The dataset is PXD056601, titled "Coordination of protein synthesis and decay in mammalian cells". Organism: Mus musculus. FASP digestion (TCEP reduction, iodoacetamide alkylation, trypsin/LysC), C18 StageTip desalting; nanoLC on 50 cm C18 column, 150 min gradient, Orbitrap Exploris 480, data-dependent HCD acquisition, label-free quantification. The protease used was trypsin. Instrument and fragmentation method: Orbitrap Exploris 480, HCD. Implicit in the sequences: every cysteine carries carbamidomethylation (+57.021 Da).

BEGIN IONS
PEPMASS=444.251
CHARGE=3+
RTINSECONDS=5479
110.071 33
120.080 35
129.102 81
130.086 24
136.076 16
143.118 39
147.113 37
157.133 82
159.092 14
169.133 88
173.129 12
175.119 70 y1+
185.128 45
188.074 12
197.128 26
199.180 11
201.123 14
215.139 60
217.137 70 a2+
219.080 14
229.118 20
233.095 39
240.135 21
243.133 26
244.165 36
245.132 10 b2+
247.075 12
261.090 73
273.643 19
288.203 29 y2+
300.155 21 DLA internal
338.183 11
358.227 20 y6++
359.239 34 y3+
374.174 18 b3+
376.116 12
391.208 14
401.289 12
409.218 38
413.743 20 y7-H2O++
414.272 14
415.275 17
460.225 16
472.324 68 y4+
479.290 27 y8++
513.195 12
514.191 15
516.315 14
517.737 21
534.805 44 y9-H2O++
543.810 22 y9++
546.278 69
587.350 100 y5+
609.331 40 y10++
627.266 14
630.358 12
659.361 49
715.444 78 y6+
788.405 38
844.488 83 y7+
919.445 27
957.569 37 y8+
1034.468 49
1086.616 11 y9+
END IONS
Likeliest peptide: IMELEKDLALR
Posterior probability: 0.99
Modifications: none
Formula: C58H103N15O18S
Monoisotopic mass: 1329.7326 Da
Cleavages seen: 10 of 10
Protein match: CAP-Gly domain-containing linker protein 1 (Clip1, Q922J3)
Taxon: Mus musculus
Precursor neutral mass: 1329.731 Da
Probably mixed in: LALDMEIHAYR, charge 3, m/z 444.56; its peaks: b2+ 185.128, y2+ 338.183, y3+ 409.218, y4+ 546.278, y5+ 659.361, y6+ 788.405, y7+ 919.445, y8+ 1034.468